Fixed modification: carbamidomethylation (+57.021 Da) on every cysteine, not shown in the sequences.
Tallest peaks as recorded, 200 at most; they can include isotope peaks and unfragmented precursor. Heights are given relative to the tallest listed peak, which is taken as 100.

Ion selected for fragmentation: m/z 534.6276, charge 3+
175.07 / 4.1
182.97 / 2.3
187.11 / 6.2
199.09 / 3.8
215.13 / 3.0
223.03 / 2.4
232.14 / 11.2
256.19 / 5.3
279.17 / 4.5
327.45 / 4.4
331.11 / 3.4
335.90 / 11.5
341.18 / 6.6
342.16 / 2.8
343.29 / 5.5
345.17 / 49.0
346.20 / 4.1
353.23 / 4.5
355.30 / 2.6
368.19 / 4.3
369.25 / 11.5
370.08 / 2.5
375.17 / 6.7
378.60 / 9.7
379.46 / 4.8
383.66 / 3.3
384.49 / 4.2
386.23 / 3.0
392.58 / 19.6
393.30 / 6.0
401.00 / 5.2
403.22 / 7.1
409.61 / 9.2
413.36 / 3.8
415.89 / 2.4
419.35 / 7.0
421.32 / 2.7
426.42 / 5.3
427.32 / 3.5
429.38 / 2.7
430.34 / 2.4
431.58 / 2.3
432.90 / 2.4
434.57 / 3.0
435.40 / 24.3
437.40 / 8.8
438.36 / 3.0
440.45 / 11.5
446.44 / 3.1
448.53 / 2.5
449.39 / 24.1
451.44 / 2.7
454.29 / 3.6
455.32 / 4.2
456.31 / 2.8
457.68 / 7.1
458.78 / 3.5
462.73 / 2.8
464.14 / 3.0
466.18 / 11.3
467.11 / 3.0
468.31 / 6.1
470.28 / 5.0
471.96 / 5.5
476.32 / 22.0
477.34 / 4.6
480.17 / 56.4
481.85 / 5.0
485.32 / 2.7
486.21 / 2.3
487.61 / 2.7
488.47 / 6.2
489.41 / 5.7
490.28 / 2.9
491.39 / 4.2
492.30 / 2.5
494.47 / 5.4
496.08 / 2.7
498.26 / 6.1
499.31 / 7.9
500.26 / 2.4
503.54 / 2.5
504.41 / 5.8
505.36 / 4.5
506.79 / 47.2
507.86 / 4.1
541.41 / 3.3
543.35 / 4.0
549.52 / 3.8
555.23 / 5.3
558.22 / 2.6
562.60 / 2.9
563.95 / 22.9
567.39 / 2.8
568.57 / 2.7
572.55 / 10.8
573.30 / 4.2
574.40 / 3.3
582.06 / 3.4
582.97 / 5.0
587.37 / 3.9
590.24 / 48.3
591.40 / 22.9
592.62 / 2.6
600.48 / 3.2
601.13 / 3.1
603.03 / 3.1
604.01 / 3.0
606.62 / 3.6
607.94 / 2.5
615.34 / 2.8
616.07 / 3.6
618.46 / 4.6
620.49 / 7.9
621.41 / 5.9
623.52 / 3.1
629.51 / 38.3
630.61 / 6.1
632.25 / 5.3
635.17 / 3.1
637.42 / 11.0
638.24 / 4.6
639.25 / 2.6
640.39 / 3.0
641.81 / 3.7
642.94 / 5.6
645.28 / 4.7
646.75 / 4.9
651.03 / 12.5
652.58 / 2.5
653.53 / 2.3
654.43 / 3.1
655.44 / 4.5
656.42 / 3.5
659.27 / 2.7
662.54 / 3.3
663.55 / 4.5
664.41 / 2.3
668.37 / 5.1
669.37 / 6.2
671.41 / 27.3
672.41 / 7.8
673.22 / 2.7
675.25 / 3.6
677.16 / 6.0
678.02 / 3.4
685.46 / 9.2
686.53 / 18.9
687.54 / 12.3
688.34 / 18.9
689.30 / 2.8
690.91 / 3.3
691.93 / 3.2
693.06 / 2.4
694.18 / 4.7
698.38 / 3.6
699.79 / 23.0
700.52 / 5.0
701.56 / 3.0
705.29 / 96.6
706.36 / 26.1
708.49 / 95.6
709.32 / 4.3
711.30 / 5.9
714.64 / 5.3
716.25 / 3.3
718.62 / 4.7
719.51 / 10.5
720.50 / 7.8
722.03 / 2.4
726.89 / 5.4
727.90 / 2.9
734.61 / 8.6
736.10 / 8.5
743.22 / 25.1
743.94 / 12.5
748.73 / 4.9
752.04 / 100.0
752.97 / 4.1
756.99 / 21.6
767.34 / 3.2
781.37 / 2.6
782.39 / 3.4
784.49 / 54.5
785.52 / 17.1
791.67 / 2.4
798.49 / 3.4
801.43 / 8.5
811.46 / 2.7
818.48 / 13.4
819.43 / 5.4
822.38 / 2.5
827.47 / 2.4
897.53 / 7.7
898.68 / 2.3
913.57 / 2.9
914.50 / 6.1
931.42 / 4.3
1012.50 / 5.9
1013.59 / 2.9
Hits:
1. VSDKIQLLDNMLGR (firm, 99%)
Formula: C68H120N20O22S | Calculated mass: 1600.8607 Da | Matched intensity: 48% | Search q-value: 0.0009 | Precursor neutral mass: 1600.861 Da
Matched peaks: 232.14: y2 | 345.17: y3 | 476.32: y4 | 590.24: y5 | 705.29: y6 | 818.48: y7 | 409.61: y7++ | 466.18: y8++ | 651.03: y11++ | 708.49: y12++ | 752.04: y13++ | 187.11: b2 | 543.35: b5 | 671.41: b6 | 784.49: b7 | 897.53: b8 | 449.39: b8++ | 506.79: b9++ | 563.95: b10++ | 629.51: b11++ | 688.34: y6-NH3 | 801.43: y7-NH3 | 440.45: b8-H2O++ | 477.34: y4 13C | 591.40: y5 13C | 672.41: b6 13C | 689.30: y6-NH3 13C | 706.36: y6 13C | 785.52: b7 13C | 819.43: y7 13C | 898.68: b8 13C

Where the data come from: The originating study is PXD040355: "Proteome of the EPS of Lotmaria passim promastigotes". The study characterises the protein composition of extracellular polymeric substances (EPS) with extracellular vesicles secreted by promastigotes of the honeybee trypanosomatid parasite Lotmaria passim. EPS from late-log cultures was collected by ultracentrifugation and profiled by LC-MS/MS, and the protein list was compared with published vesicle proteomes of other trypanosomatids. Sample details: organism: Lotmaria passim; material: extracellular polymeric substances with extracellular vesicles from promastigotes; time: late-log phase; extract: 100,000 x g ultracentrifugation pellet, in-gel trypsin digest. Cleaved with trypsin. Instrument: LTQ Orbitrap Velos, CID. The fragment scans are low resolution (about ±0.5 m/z).